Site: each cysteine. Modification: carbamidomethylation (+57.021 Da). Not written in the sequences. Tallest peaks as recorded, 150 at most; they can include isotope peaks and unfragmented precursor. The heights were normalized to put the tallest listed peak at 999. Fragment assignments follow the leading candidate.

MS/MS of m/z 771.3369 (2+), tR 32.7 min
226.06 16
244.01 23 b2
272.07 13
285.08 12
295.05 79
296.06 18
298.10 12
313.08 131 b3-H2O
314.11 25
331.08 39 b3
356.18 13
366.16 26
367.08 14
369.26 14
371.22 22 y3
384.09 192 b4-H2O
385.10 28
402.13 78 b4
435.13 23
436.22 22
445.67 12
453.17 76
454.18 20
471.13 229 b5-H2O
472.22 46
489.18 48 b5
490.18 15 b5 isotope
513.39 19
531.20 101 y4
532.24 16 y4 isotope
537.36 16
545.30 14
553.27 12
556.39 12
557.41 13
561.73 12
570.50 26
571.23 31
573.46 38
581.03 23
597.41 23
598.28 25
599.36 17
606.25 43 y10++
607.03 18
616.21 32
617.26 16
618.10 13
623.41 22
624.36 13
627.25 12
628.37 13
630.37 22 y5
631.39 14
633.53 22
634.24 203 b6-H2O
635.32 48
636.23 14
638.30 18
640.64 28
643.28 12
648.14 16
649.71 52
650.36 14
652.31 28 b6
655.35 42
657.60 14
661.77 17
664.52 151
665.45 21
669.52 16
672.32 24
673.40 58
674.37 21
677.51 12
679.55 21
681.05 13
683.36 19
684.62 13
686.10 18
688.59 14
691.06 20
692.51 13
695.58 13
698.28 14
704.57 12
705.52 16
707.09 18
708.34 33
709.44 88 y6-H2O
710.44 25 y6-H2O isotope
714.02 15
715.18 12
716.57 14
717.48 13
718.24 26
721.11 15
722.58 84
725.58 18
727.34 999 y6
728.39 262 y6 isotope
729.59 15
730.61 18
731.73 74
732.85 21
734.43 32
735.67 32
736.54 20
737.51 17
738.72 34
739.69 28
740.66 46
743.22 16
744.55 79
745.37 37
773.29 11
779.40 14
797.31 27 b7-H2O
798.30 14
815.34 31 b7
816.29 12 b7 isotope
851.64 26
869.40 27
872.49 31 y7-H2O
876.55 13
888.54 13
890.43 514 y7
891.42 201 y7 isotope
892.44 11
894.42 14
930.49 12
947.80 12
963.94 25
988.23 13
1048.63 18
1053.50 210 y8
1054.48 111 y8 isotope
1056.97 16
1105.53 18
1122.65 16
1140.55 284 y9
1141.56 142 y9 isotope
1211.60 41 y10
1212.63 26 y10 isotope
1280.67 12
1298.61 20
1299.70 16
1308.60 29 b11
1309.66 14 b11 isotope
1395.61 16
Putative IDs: {"(fo)-SQSASYYPVCHSK": "highly likely"}
Elemental formula: C66H96N18O23S
Calculated mass: 1540.6616 Da
Error: -1.6 ppm
Matched intensity: 61%
Backbone bonds with an ion: 10 of 12
Residues the ladder does not order: S1-Q2, S12-K13

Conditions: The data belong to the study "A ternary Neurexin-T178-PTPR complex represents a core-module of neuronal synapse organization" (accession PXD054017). The study covers Mus musculus and Rattus norvegicus. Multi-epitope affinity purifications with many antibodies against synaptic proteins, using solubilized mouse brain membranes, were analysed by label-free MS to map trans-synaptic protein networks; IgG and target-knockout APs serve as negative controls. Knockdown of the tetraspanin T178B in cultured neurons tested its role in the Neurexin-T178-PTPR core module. Sample details: material: brain membrane fraction; treatment: affinity purification with anti-RTN4R; method: Orbitrap Elite, CID top10. Protease used: trypsin. Fragments were measured at unit resolution, so match them within 0.5 m/z.